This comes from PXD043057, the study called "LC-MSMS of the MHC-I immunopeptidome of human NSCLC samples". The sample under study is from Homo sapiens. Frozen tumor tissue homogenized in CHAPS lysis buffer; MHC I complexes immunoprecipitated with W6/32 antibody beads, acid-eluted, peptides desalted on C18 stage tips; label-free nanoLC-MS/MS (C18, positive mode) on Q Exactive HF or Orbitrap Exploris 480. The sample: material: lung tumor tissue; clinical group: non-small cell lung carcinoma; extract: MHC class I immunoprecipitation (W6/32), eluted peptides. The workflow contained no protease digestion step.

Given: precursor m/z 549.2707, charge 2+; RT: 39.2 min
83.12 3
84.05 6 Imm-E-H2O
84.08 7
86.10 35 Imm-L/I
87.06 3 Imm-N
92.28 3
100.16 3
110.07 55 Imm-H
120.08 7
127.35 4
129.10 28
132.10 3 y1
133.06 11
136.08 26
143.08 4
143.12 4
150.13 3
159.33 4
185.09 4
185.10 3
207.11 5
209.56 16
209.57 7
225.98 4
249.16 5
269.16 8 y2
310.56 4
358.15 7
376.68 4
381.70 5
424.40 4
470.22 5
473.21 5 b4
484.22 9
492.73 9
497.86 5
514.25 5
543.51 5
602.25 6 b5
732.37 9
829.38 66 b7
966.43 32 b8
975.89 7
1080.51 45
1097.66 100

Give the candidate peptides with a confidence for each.
SRNDELNHL
Confidence: probable

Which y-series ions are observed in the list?
y1 and y2.